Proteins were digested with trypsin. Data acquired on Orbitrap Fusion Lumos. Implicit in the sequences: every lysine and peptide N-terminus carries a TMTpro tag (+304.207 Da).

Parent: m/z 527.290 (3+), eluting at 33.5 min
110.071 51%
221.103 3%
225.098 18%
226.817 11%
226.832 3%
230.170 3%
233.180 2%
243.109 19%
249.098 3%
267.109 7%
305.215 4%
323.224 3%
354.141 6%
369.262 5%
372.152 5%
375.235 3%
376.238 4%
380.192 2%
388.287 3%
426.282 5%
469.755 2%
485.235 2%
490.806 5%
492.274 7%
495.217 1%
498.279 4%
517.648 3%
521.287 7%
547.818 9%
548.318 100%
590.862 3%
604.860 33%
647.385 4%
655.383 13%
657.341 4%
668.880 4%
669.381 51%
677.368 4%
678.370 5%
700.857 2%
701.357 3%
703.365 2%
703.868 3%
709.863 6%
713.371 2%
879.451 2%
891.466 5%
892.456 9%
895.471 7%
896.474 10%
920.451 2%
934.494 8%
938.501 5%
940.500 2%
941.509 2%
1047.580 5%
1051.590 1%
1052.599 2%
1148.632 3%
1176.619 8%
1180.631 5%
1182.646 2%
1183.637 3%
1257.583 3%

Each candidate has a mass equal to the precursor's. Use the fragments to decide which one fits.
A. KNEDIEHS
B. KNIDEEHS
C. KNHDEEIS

KNEDIEHS (A). Matched b and y ions by option: 9 for A, 6 for B and 2 for C.

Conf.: very strong
Explained peaks: 110.071 is immonium H, 225.098 is y2-H2O, 243.109 is y2, 249.098 is internal EH-H2O, 267.109 is internal EH, 305.215 is tag ion, 354.141 is y3-H2O, 369.262 is b1^2, 372.152 is y3, 380.192 is internal IEH, 426.282 is b2^2, 485.235 is y4, 490.806 is b3^2, 495.217 is internal DIEH, 521.287 is precursor-H2O^3, 548.318 is b4^2, 604.860 is b5^2, 669.381 is b6^2